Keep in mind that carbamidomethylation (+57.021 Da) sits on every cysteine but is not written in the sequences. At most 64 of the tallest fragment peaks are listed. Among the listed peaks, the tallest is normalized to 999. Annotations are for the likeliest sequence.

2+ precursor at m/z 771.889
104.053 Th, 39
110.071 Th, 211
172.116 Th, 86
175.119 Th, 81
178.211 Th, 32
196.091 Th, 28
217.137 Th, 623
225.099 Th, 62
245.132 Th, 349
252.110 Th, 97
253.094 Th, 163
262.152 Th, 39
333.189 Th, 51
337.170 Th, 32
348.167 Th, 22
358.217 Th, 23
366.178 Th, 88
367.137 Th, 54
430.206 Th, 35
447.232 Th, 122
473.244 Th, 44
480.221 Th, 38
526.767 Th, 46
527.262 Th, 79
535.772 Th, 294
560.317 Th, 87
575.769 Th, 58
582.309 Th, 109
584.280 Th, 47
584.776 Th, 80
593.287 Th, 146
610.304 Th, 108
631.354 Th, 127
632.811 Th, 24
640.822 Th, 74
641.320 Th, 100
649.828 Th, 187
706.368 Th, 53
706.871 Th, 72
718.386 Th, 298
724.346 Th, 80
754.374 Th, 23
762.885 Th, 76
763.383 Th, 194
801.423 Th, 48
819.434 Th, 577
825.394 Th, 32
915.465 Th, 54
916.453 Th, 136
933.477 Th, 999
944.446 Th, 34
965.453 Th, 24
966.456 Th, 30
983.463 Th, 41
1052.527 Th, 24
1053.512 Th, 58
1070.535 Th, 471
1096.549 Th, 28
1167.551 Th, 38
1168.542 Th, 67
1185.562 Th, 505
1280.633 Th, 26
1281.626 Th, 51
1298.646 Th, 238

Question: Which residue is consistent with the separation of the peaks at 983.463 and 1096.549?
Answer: Spacing 113.086 -> leucine or isoleucine (L/I), residue mass 113.084.

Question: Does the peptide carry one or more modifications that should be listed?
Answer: Reportable modification: yes; deamidation on N4.

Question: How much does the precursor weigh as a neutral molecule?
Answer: 1541.763 Da = 2 × (m/z − 1.00728).

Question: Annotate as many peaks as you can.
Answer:
175.119 → y1 +R
262.152 → y2 +S
333.189 → y3 +A
447.232 → y4 +N
560.317 → y5 +I
631.354 → y6 +A
718.386 → y7 +S
819.434 → y8 +T
933.477 → y9 +N
1070.535 → y10 +H
535.772 → y10 2+
1185.562 → y11 +N(deam)
593.287 → y11 2+
1298.646 → y12 +I
649.828 → y12 2+
706.368 → y13 2+ +I
245.132 → b2 +MI
358.217 → b3 +I
473.244 → b4 +N(deam)
610.304 → b5 +H
724.346 → b6 +N
825.394 → b7 +T
983.463 → b9 +SA
1096.549 → b10 +I
1281.626 → b12 +NA
641.320 → b12 2+
430.206 → y4-NH3
801.423 → y8-H2O
915.465 → y9-H2O
916.453 → y9-NH3
1052.527 → y10-H2O
1053.512 → y10-NH3
526.767 → y10-H2O 2+
527.262 → y10-NH3 2+
1167.551 → y11-H2O
1168.542 → y11-NH3
584.280 → y11-H2O 2+
584.776 → y11-NH3 2+
1280.633 → y12-H2O
640.822 → y12-H2O 2+
965.453 → b9-H2O
632.811 → b12-NH3 2+
217.137 → a2
582.309 → a5
762.885 → precursor-H2O 2+
763.383 → precursor-NH3 2+
225.099 → internal N(deam)H-CO
252.110 → internal HN
253.094 → internal N(deam)H
366.178 → internal IN(deam)H
367.137 → internal N(deam)HN
480.221 → internal IN(deam)HN
104.053 → M immonium
110.071 → H immonium
706.871 → y13 2+ isotope
966.456 → b9-H2O isotope

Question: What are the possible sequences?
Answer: MIIN(deam)HNTSAINASR - 0.99

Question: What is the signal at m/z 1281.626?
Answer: Identity of m/z 1281.626: b12 - the first 12 residues (MIINHNTSAINA), charge 1+.

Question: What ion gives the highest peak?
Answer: Ion: y9. m/z: 933.477. Corresponds to the last 9 residues (NTSAINASR), charge 1+.

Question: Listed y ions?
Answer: y1, y2, y3, y4, y5, y6, y7, y8, y9, y10, y11, y12 and y13.